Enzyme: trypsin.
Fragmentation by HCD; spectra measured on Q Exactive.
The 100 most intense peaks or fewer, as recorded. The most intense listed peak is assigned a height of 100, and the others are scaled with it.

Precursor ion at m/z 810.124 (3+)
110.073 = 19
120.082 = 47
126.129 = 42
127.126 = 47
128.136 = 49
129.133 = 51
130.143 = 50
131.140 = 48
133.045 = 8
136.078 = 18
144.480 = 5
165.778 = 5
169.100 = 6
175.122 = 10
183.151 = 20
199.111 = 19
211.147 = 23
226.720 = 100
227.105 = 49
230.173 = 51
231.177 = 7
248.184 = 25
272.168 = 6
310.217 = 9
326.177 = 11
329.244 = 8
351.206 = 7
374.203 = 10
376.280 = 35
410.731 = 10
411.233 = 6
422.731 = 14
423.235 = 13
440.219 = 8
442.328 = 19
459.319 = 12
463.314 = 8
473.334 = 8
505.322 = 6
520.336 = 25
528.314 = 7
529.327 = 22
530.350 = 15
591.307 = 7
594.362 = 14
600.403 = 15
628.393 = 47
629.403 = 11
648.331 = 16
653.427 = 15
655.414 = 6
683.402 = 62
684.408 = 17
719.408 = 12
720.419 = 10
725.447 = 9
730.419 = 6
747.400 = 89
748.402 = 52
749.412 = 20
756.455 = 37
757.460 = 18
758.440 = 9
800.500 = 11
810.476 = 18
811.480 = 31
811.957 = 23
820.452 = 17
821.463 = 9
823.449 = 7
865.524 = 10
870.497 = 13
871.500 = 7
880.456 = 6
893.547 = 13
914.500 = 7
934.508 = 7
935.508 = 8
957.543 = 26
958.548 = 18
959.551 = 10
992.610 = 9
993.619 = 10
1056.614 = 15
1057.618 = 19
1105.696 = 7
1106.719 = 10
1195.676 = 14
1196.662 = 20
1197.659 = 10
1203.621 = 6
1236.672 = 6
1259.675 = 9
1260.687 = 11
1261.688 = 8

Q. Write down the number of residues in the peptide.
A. Residues: 18.

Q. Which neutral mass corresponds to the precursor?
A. It comes to 2427.350 Da, via (m/z − 1.00728) × 3.

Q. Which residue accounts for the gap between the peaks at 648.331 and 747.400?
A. A residue mass of 99.068, that of valine (V), matches the observed gap of 99.069.

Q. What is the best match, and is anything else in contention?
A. (tmt)-M(ox)VDGVPLVIPEVNPEAM(ox)K(tmt) [secure]

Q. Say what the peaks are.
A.
m/z 376.280: y1
m/z 594.362: y3
m/z 820.452: y5
m/z 410.731: y5 2+
m/z 934.508: y6
m/z 1259.675: y9
m/z 591.307: b3
m/z 648.331: b4
m/z 747.400: b5
m/z 957.543: b7
m/z 1056.614: b8
m/z 459.319: y2-CH4SO
m/z 530.350: y3-CH4SO
m/z 756.455: y5-CH4SO
m/z 870.497: y6-CH4SO
m/z 1195.676: y9-CH4SO
m/z 683.402: b5-CH4SO
m/z 893.547: b7-CH4SO
m/z 992.610: b8-CH4SO
m/z 1105.696: b9-CH4SO
m/z 719.408: a5
m/z 230.173: tag ion
m/z 126.129: tag reporter
m/z 127.126: tag reporter
m/z 128.136: tag reporter
m/z 129.133: tag reporter
m/z 130.143: tag reporter
m/z 131.140: tag reporter
m/z 231.177: tag ion isotope
m/z 411.233: y5 2+ isotope
m/z 684.408: b5-CH4SO isotope
m/z 720.419: a5 isotope
m/z 748.402: b5 isotope
m/z 749.412: b5 2nd isotope
m/z 757.460: y5-CH4SO isotope
m/z 821.463: y5 isotope
m/z 871.500: y6-CH4SO isotope
m/z 958.548: b7 isotope
m/z 959.551: b7 2nd isotope
m/z 993.619: b8-CH4SO isotope
m/z 1057.618: b8 isotope
m/z 1196.662: y9-CH4SO isotope
m/z 1197.659: y9-CH4SO 2nd isotope
m/z 1260.687: y9 isotope
m/z 1261.688: y9 2nd isotope

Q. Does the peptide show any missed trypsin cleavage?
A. Missed cleavages: none.

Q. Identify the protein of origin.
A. aspartate-semialdehyde dehydrogenase (Q9LQU9), residues 459 to 476; the same sequence is also encoded elsewhere (other genes: 3).